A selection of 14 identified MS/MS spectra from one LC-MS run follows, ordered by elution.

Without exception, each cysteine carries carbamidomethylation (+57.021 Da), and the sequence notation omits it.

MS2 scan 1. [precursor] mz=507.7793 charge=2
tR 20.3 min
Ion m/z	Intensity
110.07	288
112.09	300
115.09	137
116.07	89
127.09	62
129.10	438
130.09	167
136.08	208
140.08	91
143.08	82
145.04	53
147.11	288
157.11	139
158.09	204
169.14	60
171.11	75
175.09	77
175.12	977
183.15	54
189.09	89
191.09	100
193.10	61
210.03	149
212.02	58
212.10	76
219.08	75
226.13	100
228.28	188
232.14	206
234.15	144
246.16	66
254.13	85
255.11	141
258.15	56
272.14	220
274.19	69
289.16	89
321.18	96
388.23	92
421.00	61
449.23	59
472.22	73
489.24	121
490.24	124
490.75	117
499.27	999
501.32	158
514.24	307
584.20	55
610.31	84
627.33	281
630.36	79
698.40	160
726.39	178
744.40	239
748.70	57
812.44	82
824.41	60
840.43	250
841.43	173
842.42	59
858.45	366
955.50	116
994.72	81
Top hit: RNNEIVNR
Conf.: 0.99
Runners-up: nothing close
Assigned peaks: 112.09 is immonium R-NH3, 157.11 is y1-H2O, 158.09 is y1-NH3, 175.12 is y1, 254.13 is b2-NH3, 272.14 is y2-NH3, 289.16 is y2, 388.23 is y3, 499.27 is p-NH3^2+, 501.32 is y4, 514.24 is b4, 610.31 is b5-NH3, 627.33 is b5, 630.36 is y5, 698.40 is a6, 726.39 is b6, 744.40 is y6, 812.44 is a7, 840.43 is b7, 841.43 is y7-NH3, 858.45 is y7

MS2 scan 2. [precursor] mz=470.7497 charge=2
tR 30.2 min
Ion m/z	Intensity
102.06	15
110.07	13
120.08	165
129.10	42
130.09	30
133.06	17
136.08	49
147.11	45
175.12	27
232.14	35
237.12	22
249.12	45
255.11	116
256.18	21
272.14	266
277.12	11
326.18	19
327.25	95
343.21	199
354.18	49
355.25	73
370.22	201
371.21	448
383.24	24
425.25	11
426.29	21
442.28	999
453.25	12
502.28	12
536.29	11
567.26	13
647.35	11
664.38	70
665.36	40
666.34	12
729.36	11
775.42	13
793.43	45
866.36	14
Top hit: FETRPYK
Conf.: 0.90
Runners-up: nothing close
Assigned peaks: 102.06 is immonium E, 120.08 is immonium F, 129.10 is y1-H2O, 130.09 is y1-NH3, 136.08 is immonium Y, 147.11 is y1, 249.12 is a2, 277.12 is b2, 647.35 is y5-NH3, 664.38 is y5, 775.42 is y6-H2O, 793.43 is y6

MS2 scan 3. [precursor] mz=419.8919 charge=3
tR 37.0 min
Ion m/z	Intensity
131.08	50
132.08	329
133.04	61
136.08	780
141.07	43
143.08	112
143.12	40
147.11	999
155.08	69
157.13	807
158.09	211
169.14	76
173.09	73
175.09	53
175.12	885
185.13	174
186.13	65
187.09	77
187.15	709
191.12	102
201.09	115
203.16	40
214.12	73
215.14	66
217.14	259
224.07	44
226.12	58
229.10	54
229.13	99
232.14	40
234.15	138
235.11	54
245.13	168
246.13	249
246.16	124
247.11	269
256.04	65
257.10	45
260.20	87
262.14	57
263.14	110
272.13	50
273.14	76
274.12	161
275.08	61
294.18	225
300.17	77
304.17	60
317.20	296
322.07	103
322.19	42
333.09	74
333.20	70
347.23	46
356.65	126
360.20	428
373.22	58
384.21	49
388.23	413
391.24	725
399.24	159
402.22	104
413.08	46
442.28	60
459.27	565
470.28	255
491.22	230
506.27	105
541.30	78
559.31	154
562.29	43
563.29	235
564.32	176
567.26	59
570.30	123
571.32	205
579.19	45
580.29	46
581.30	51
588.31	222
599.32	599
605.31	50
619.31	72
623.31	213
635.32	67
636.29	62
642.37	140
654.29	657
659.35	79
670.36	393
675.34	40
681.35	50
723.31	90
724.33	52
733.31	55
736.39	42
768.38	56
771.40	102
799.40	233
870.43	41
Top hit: RLEAEAEAAAAR
Conf.: 0.99
Runners-up: nothing close
Assigned peaks: 158.09 is y1-NH3, 175.12 is y1, 191.12 is b3-H2O^2+, 214.12 is int AAA, 229.13 is y2-NH3, 246.16 is y2, 272.13 is int AEA, 300.17 is y3-NH3, 317.20 is y3, 388.23 is y4, 399.24 is b3, 442.28 is a4, 459.27 is y5, 470.28 is b4, 570.30 is y6-H2O, 571.32 is a5, 581.30 is b5-H2O, 588.31 is y6, 599.32 is b5, 659.35 is y7, 670.36 is b6, 771.40 is a7, 799.40 is b7, 870.43 is b8

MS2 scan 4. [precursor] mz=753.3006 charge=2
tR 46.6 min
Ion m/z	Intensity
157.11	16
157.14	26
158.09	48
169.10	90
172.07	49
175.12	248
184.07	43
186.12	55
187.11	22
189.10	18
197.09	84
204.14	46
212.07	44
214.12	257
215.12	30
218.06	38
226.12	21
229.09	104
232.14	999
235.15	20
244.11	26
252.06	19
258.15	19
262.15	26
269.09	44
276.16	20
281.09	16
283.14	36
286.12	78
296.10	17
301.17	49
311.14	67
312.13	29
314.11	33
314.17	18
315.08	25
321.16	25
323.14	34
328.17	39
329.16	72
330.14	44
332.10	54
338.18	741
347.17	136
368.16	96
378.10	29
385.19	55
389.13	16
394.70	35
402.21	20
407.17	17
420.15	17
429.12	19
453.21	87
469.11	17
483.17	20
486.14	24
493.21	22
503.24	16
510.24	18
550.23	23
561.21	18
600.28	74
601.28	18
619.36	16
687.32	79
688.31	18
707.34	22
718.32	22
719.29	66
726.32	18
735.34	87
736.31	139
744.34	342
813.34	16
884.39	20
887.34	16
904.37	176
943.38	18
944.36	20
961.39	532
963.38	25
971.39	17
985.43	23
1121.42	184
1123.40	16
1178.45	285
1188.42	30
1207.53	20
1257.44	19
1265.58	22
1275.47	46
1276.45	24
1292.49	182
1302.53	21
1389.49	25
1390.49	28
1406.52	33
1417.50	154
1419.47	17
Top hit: VNNGCGCGSFDYR
Conf.: 0.99
Runners-up: nothing close
Assigned peaks: 157.11 is y1-H2O, 158.09 is y1-NH3, 172.07 is int NG, 175.12 is y1, 186.12 is a2, 197.09 is b2-NH3, 214.12 is b2, 218.06 is int GC, 229.09 is int NN, 286.12 is int NNG, 311.14 is b3-NH3, 321.16 is y2-NH3, 328.17 is b3, 332.10 is int NGC, 338.18 is y2, 368.16 is b4-NH3, 385.19 is b4, 389.13 is int NGCG, 453.21 is y3, 600.28 is y4, 687.32 is y5, 726.32 is y6-H2O, 744.34 is y6, 887.34 is y7-NH3, 904.37 is y7, 943.38 is y8-H2O, 944.36 is y8-NH3, 961.39 is y8, 1121.42 is y9, 1178.45 is y10, 1275.47 is y11-NH3, 1292.49 is y11, 1389.49 is y12-NH3, 1390.49 is y12-NH3 13C, 1406.52 is y12

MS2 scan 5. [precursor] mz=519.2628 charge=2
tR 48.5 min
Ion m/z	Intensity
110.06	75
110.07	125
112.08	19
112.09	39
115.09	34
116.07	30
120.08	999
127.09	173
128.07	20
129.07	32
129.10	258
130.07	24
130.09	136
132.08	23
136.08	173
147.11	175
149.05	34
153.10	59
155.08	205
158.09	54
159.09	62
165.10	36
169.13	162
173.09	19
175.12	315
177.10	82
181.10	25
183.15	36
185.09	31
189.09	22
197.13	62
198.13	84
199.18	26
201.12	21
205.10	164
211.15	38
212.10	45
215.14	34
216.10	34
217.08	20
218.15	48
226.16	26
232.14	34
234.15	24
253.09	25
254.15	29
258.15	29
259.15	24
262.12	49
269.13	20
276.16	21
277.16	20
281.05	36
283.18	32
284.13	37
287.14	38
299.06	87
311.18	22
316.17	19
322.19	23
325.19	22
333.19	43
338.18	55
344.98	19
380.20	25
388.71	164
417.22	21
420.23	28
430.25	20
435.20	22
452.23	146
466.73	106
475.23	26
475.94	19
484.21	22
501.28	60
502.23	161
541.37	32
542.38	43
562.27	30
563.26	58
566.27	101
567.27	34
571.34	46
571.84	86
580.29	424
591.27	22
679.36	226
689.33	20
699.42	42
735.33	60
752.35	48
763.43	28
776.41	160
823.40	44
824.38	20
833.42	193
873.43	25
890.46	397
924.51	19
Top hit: FGGPVQNYR
Conf.: 0.99
Runners-up: nothing close
Assigned peaks: 112.09 is immonium R-NH3, 120.08 is immonium F, 127.09 is int GP-CO, 136.08 is immonium Y, 155.08 is int GP, 158.09 is y1-NH3, 169.13 is int PV-CO, 175.12 is y1, 177.10 is a2, 197.13 is int PV, 205.10 is b2, 212.10 is int GGP, 254.15 is int GPV, 262.12 is b3, 325.19 is int PVQ, 338.18 is y2, 380.20 is y6-NH3^2+, 388.71 is y6^2+, 417.22 is y7^2+, 435.20 is y3-NH3, 452.23 is y3, 562.27 is y4-H2O, 563.26 is y4-NH3, 580.29 is y4, 679.36 is y5, 776.41 is y6, 873.43 is y8-NH3, 890.46 is y8

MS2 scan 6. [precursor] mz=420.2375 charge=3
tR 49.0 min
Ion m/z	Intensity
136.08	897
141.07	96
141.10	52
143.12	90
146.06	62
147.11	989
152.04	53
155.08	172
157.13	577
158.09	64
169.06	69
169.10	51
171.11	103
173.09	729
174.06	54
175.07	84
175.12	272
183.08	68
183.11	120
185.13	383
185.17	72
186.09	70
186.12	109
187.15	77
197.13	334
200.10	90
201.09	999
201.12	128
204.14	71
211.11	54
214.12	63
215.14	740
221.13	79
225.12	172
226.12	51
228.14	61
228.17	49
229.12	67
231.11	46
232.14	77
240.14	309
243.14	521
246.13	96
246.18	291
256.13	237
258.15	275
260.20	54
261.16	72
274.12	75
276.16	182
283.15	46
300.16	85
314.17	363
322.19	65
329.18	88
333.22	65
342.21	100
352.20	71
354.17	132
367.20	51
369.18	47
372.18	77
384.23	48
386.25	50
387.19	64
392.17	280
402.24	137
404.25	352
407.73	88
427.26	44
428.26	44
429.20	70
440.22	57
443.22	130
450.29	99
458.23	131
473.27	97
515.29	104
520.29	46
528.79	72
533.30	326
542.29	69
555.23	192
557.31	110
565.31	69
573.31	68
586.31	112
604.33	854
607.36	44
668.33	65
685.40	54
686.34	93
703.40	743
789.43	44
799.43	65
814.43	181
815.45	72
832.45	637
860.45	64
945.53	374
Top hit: IAELEVAEKEK
Conf.: 0.99
Runners-up: nothing close
Assigned peaks: 147.11 is y1, 157.13 is a2, 185.13 is b2, 258.15 is y2-H2O, 276.16 is y2, 300.16 is int EVA, 314.17 is b3, 329.18 is int AEK, 342.21 is int LEV, 352.20 is y6^2+, 354.17 is int ELE-H2O, 369.18 is int EKE-H2O, 372.18 is int ELE, 386.25 is y3-H2O, 387.19 is int EKE, 404.25 is y3, 407.73 is y7-H2O^2+, 427.26 is b4, 429.20 is int EVAE, 443.22 is int AELE, 458.23 is int AEKE, 473.27 is y8^2+, 515.29 is y4-H2O, 528.79 is y9-H2O^2+, 533.30 is y4, 573.31 is y10^2+, 604.33 is y5, 685.40 is y6-H2O, 703.40 is y6, 814.43 is y7-H2O, 832.45 is y7, 945.53 is y8

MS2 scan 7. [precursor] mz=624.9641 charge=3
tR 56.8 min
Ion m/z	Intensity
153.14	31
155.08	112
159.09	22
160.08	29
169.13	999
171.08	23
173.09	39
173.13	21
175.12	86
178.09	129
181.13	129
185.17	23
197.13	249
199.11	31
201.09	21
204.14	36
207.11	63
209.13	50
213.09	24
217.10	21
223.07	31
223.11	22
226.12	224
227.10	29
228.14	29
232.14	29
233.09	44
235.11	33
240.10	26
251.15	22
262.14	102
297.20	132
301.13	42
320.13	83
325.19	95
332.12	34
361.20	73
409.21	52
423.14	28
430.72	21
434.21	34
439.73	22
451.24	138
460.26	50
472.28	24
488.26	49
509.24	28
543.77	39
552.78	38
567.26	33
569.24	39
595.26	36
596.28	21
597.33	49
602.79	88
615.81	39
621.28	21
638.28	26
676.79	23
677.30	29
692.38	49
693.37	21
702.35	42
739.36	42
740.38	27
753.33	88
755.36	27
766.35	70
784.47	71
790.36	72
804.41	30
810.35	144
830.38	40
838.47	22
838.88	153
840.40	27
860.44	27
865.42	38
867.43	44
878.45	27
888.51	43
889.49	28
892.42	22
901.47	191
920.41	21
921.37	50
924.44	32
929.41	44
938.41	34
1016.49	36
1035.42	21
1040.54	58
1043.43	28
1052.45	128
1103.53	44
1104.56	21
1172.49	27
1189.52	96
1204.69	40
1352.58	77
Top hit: PVPGAVYHNQGPSCFDK
Conf.: 0.99
Runners-up: nothing close
Assigned peaks: 155.08 is int PG, 169.13 is a2, 197.13 is b2, 226.12 is int PGA, 228.14 is int GAV, 262.14 is y2, 301.13 is int YH, 320.13 is y5-NH3^2+, 325.19 is int VPGA, 409.21 is y3, 423.14 is int CFD, 569.24 is y4, 595.26 is y10^2+, 676.79 is y11^2+, 753.33 is y6, 790.36 is y14^2+, 810.35 is y7, 830.38 is y15-NH3^2+, 838.88 is y15^2+, 938.41 is y8, 1035.42 is y9-NH3, 1052.45 is y9, 1103.53 is b11-NH3, 1172.49 is y10-NH3, 1189.52 is y10, 1352.58 is y11

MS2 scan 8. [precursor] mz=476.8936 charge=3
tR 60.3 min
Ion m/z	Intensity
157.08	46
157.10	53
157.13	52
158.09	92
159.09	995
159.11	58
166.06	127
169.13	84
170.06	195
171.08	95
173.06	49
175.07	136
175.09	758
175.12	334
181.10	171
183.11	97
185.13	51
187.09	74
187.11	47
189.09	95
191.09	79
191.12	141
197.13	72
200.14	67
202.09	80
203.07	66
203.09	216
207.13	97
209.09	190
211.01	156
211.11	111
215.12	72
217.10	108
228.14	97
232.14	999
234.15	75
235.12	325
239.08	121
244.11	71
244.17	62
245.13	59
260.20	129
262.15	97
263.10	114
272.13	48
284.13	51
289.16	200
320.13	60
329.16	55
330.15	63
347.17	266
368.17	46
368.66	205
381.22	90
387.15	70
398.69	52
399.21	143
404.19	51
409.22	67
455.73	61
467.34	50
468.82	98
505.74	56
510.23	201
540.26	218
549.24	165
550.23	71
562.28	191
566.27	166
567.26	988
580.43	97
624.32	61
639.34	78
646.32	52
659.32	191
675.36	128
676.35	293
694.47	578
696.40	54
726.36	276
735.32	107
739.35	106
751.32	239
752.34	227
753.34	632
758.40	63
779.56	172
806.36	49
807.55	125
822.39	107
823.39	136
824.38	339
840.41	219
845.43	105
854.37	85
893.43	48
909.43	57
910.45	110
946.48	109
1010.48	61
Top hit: FDGVTSM[Oxidation]LYHSR
Conf.: 0.90
Runners-up: nothing close
Assigned peaks: 158.09 is y1-NH3, 175.12 is y1, 245.13 is y2-NH3, 262.15 is y2, 263.10 is b2, 320.13 is b3, 399.21 is y3, 505.74 is y8^2+, 562.28 is y4, 675.36 is y5, 758.40 is y6-CH4SO, 909.43 is y7, 946.48 is y8-CH4SO, 1010.48 is y8
Probably mixed in: INSVMFSR [z=2] - 228.14 is b2, 409.22 is y3, 540.26 is y4, 639.34 is y5, 726.36 is y6, 840.41 is y7

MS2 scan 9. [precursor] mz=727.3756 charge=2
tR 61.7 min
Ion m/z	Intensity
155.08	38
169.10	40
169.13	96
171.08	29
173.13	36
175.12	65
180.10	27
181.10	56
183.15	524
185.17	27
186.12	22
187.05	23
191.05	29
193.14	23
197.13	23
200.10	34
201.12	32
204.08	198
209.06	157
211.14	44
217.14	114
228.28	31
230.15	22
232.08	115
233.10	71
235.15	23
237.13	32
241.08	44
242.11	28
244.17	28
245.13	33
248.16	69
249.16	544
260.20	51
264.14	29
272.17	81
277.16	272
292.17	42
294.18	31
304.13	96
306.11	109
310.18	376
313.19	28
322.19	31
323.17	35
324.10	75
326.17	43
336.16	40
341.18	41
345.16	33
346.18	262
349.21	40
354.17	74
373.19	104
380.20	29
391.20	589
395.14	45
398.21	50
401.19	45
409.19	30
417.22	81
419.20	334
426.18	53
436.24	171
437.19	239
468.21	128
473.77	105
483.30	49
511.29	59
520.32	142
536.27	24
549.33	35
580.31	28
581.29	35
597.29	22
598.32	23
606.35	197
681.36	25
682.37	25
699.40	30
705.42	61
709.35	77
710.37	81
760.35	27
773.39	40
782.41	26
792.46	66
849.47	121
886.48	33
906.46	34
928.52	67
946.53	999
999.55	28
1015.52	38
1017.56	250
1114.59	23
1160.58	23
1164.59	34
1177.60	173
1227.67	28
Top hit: IYCAPGSVGISTTK
Conf.: 0.99
Runners-up: nothing close
Assigned peaks: 230.15 is y2-H2O, 242.11 is int PGS, 248.16 is y2, 249.16 is a2, 277.16 is b2, 341.18 is int PGSV, 349.21 is y3, 395.14 is int YCA, 398.21 is int PGSVG, 409.19 is a3, 436.24 is y4, 437.19 is b3, 473.77 is y10^2+, 511.29 is int PGSVGI, 549.33 is y5, 606.35 is y6, 705.42 is y7, 792.46 is y8, 849.47 is y9, 928.52 is y10-H2O, 946.53 is y10, 999.55 is y11-H2O, 1017.56 is y11, 1160.58 is y12-NH3, 1177.60 is y12

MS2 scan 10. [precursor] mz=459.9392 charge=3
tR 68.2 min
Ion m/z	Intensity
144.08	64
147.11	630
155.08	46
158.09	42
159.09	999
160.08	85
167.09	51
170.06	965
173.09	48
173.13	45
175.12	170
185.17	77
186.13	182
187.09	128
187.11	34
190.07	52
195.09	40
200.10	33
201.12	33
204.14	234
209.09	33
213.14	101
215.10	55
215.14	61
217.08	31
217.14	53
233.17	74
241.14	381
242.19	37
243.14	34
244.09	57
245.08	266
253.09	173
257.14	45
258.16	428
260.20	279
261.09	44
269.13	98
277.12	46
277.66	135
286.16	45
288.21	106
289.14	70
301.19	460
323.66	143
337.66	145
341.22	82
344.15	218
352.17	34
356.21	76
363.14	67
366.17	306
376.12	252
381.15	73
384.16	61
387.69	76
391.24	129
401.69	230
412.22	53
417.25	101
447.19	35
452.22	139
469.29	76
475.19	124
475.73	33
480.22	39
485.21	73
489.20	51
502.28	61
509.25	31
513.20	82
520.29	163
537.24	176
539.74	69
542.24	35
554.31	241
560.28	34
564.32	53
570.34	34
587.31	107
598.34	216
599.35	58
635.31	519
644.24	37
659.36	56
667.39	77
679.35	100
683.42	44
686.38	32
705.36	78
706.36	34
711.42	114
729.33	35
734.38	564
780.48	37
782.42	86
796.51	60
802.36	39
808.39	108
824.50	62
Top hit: RAQLELLHELR
Conf.: 0.90
Runners-up: nothing close
Assigned peaks: 158.09 is y1-NH3, 175.12 is y1, 277.66 is y4^2+, 288.21 is y2, 356.21 is b3, 417.25 is y3, 469.29 is b4, 554.31 is y4, 570.34 is a5, 598.34 is b5, 667.39 is y5, 683.42 is a6, 711.42 is b6, 780.48 is y6, 796.51 is a7, 824.50 is b7

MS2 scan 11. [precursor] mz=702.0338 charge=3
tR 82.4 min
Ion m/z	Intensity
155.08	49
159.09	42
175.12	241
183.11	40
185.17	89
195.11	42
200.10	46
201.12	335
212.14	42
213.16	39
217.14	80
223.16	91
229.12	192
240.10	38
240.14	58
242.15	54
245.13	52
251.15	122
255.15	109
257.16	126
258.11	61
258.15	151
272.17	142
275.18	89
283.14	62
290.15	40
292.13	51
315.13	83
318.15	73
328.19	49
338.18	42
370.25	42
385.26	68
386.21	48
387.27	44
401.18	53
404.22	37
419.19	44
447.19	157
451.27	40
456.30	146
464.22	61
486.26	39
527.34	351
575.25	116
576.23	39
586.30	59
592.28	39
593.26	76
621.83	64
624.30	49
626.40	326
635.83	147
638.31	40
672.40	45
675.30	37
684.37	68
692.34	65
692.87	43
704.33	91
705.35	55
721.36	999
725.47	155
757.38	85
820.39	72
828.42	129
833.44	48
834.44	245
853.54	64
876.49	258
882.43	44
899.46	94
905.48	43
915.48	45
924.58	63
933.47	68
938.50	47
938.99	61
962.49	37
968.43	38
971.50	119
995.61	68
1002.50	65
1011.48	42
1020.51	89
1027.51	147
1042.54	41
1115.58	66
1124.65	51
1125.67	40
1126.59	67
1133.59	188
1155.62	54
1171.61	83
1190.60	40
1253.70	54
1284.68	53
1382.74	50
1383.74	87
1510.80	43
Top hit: VEGDKYQISIHLPGYEQK
Conf.: 0.99
Runners-up: nothing close
Assigned peaks: 201.12 is a2, 229.12 is b2, 257.16 is y2-H2O, 258.15 is a3, 275.18 is y2, 318.15 is int PGY, 338.18 is int SIH, 386.21 is y3-H2O, 401.18 is b4, 404.22 is y3, 447.19 is int PGYE, 451.27 is int ISIH, 464.22 is int GDKY, 486.26 is y8^2+, 575.25 is int PGYEQ, 624.30 is y5, 635.83 is b11^2+, 675.30 is b6-NH3, 704.33 is y6-NH3, 721.36 is y6, 820.39 is b7, 834.44 is y7, 905.48 is a8, 933.47 is b8, 938.50 is y16^2+, 971.50 is y8, 1002.50 is b9-H2O, 1020.51 is b9, 1115.58 is b10-H2O, 1133.59 is b10, 1171.61 is y10, 1383.74 is b12

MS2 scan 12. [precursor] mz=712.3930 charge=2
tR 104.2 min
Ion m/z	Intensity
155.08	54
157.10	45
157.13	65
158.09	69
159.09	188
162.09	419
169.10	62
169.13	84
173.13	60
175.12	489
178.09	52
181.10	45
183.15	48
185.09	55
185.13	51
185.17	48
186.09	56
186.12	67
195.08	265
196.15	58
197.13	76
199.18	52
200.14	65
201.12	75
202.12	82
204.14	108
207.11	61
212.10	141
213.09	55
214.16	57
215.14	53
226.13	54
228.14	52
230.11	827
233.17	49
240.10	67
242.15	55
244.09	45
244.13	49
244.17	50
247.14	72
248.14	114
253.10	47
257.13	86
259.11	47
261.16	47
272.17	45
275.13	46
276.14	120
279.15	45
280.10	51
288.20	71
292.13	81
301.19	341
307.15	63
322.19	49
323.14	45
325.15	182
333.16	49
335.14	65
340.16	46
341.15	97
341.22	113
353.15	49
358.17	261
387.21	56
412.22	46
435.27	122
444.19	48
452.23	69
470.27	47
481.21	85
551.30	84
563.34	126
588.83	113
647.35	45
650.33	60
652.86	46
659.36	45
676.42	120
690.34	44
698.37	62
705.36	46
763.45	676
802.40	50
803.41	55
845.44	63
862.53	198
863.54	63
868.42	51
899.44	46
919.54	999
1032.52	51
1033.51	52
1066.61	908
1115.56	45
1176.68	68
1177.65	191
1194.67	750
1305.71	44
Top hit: TQQFGVSLQFIR
Conf.: 0.99
Runners-up: nothing close
Assigned peaks: 157.10 is int GV, 158.09 is y1-NH3, 173.13 is int SL-CO, 175.12 is y1, 201.12 is int SL, 202.12 is a2, 212.10 is b2-H2O, 213.09 is b2-NH3, 214.16 is int LQ-CO, 230.11 is b2, 233.17 is int FI-CO, 242.15 is int LQ, 244.13 is int GVS, 248.14 is int QF-CO, 257.13 is int QQ, 261.16 is int FI, 276.14 is int QF, 288.20 is y2, 333.16 is int QFG, 340.16 is b3-H2O, 341.15 is b3-NH3, 358.17 is b3, 435.27 is y3, 563.34 is y4, 588.83 is y10-H2O^2+, 652.86 is y11-H2O^2+, 676.42 is y5, 763.45 is y6, 862.53 is y7, 919.54 is y8, 1066.61 is y9, 1176.68 is y10-H2O, 1177.65 is y10-NH3, 1194.67 is y10, 1305.71 is y11-NH3

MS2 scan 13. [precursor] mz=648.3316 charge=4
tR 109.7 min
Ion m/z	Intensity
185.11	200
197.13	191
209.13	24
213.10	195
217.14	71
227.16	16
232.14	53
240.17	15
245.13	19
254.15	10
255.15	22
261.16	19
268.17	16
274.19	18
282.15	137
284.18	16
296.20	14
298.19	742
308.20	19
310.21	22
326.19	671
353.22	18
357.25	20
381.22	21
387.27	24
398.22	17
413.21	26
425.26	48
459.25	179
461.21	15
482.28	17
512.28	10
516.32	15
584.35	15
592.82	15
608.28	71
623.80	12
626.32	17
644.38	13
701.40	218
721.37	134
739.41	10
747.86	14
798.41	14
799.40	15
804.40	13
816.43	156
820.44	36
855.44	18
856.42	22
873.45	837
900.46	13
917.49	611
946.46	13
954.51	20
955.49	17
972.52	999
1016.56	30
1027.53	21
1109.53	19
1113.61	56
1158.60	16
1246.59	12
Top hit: IMPVTDVNIITFHYFQCIHNK
Conf.: 0.90
Runners-up: nothing close
Assigned peaks: 217.14 is a2, 245.13 is b2, 261.16 is y2, 398.22 is y3, 623.80 is y9^2+, 747.86 is y11^2+, 799.40 is y6, 804.40 is y12^2+, 946.46 is y7, 1109.53 is y8, 1246.59 is y9

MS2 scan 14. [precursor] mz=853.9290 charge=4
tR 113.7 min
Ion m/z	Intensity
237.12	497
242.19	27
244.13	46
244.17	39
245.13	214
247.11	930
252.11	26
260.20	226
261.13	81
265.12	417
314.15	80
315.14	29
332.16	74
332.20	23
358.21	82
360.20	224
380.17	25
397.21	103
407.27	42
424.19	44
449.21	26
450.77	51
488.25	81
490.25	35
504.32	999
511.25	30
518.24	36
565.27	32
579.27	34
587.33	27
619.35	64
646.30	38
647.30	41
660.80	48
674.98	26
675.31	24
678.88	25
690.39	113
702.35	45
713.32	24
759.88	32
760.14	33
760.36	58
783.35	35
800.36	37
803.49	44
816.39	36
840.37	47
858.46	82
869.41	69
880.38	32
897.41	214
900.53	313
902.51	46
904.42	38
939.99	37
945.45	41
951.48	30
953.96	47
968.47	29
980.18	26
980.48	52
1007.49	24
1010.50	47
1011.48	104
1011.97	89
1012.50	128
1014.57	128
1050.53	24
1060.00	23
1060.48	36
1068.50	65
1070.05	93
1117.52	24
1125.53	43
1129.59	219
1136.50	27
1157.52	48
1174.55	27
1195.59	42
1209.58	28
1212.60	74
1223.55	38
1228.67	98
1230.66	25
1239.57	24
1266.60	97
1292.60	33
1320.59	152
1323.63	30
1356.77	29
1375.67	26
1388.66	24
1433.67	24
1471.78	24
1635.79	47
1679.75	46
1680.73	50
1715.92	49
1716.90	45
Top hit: YTLPSFWQNHPYYPFDKVDNPIADPFIK
Conf.: 0.99
Runners-up: nothing close
Assigned peaks: 237.12 is a2, 242.19 is y2-H2O, 244.13 is int DK, 245.13 is int PF, 247.11 is b2-H2O, 252.11 is int NH, 260.20 is y2, 261.13 is int PY, 265.12 is b2, 314.15 is int PSF-H2O, 315.14 is int WQ, 332.16 is int PSF, 358.21 is int PFI, 380.17 is int QNH, 397.21 is int PIAD, 407.27 is y3, 424.19 is int PYY, 450.77 is y8^2+, 488.25 is int PFDK, 504.32 is y4, 518.24 is int PSFW, 587.33 is int PFDKV, 619.35 is y5, 646.30 is int PSFWQ, 678.88 is y12^2+, 690.39 is y6, 702.35 is int PFDKVD, 858.46 is y15^2+, 900.53 is y8, 939.99 is y16^2+, 1012.50 is y25^3+, 1014.57 is y9, 1070.05 is y18^2+, 1129.59 is y10, 1228.67 is y11, 1356.77 is y12, 1388.66 is b23-H2O^2+, 1471.78 is y13, 1715.92 is y15

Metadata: The sample comes from Bombyx mori. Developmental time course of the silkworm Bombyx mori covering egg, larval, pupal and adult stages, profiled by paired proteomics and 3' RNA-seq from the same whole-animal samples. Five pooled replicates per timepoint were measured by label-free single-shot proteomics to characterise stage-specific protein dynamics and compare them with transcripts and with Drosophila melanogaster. The sample: material: whole animal; time: egg, freshly laid (white); stage: egg. Proteins were subjected to digestion with trypsin. Instrument: Orbitrap Exploris 480, HCD.